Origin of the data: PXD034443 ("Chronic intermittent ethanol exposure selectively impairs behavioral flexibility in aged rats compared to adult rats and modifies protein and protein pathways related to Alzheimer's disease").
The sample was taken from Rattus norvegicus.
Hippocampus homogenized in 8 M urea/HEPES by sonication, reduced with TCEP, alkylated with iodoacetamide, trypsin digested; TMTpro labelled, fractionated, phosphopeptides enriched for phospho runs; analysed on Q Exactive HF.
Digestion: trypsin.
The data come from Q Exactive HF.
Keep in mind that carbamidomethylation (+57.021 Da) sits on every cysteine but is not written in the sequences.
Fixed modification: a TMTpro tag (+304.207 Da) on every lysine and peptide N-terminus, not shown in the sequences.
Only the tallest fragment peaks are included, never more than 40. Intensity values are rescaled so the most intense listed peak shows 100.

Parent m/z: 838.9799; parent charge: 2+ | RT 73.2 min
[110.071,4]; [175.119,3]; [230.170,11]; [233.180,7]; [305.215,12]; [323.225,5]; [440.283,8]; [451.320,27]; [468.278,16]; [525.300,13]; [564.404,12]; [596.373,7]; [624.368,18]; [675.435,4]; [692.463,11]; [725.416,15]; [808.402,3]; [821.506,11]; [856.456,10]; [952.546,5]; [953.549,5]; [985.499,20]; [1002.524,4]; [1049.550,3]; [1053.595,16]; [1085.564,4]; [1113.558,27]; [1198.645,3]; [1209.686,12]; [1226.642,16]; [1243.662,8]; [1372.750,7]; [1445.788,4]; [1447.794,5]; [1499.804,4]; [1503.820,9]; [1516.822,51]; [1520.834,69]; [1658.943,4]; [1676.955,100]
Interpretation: YGVTMEQIK
Conf.: secure, 99%
Mods: only the fixed ones | Formula: C63[13C]14H127N13[15N]4O21S | Precursor error: -0.7 ppm | Intensity explained: 65% | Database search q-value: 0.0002 | Observed mass: 1675.945 Da
Peak annotations: y1 +K (451.320), y2 +I (564.404), y3 +Q (692.463), y4 +E (821.506), y5 +M (952.546), y6 +T (1053.595), y8 +GV (1209.686), b1 +Y (468.278), b2 +G (525.300), b3 +V (624.368), b4 +T (725.416), b5 +M (856.456), b6 +E (985.499), b7 +Q (1113.558), b8 +I (1226.642), y3-NH3 (675.435), a1 (440.283), a3 (596.373), a7 (1085.564), a8 (1198.645), parent (1676.955), tag ion (305.215), y5 13C (953.549)